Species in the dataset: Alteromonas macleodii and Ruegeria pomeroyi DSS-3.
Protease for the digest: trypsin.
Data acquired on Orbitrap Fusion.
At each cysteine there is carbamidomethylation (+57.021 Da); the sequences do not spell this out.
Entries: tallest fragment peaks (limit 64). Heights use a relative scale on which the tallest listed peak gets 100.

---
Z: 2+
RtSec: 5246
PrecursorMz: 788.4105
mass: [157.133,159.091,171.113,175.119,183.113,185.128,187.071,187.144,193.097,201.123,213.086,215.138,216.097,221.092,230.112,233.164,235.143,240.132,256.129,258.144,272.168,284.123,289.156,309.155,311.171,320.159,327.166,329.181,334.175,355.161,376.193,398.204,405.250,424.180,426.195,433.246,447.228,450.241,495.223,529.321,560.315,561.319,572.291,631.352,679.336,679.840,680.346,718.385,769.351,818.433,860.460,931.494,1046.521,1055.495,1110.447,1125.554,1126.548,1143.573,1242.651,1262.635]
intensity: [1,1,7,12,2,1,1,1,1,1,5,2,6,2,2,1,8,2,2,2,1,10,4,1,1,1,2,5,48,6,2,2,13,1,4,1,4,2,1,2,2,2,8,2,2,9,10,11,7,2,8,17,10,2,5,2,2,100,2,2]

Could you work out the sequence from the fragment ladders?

Precursor: m/z 788.4105; charge: 2+; neutral mass: 1574.806 Da.

The y series is read from the C-terminus and starts from water plus a proton (19.018):
y1 175.119: +156.101 = R
y3 376.193: +201.074 = a mass that would fit N + S
y4 447.228: +71.035 = A
y5 560.315: +113.087 = L/I
y6 631.352: +71.037 = A
y7 718.385: +87.033 = S
y9 860.460: +142.075 = a mass that would fit A + A
y10 931.494: +71.034 = A
y11 1046.521: +115.027 = D
y12 1143.573: +97.052 = P
y13 1242.651: +99.078 = V
Gap from the last y ion to MH+: 333.16 = a mass that would fit F + W

Here is the b series, read from the N-terminus and starting from a proton (1.007):
b2 171.113: +170.106 = a mass that would fit A + V, or G + L/I
b3 334.175: +163.062 = Y
b4 433.246: +99.071 = V

Putting the steps together: <gap 170.106>YVPDA<gap 142.075>SALA<gap 201.074>R. This is not a full sequence. I and L are not distinguished.

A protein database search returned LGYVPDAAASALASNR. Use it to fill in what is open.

LG accounts for the 170.106 gap (calc. 170.106).
AA accounts for the 142.075 gap (calc. 142.074).
SN accounts for the 201.074 gap (calc. 201.075).
The peptide's calculated mass is 1574.805 Da.

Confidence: 99%
Fragment ions:
157.133  int(AL-28)
171.113  b2
175.119  y1
185.128  int(AL)
187.071  int(DA)
193.097  int(GY-28)
213.086  int(PD)
221.092  int(GY)
230.112  int(AAS)
284.123  int(PDA)
320.159  int(GYV)
334.175  b3
355.161  int(PDAA)
376.193  y3
405.250  a4
426.195  int(PDAAA)
433.246  b4
447.228  y4
560.315  y5
572.291  y12^2
631.352  y6
718.385  y7
860.460  y9
931.494  y10
1046.521  y11
1125.554  y12-18
1126.548  y12-17
1143.573  y12
1242.651  y13